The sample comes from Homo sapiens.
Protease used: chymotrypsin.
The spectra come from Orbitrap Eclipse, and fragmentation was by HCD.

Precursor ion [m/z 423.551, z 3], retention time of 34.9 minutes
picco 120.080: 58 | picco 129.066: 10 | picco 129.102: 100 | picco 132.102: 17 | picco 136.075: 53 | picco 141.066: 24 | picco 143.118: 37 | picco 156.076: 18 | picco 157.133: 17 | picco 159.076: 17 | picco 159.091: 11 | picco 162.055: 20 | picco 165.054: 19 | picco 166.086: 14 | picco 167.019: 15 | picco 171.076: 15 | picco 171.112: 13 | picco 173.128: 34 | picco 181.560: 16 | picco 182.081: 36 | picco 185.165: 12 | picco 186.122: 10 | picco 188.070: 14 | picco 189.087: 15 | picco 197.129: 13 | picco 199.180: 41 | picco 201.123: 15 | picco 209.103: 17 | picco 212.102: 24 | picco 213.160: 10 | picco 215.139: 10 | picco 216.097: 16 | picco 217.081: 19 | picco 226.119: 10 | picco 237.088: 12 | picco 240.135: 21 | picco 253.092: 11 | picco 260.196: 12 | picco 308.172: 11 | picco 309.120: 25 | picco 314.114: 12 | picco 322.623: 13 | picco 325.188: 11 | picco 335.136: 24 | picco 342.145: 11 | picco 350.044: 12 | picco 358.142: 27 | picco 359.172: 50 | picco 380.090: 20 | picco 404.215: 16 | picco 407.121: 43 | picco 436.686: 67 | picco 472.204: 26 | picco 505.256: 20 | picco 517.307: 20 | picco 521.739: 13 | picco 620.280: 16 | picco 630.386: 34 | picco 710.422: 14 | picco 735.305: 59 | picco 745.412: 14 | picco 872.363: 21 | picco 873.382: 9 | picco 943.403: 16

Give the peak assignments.
505.256 = y4, 620.280 = y5, 735.305 = y6, 872.363 = y7, 436.686 = y7++, 943.403 = y8, 472.204 = y8++, 521.739 = y9++, 325.188 = b6++, 199.180 = a2, 308.172 = int(VAH), 159.091 = W immonium

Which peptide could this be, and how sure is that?
LIVAHDDGRWS, probability 0.99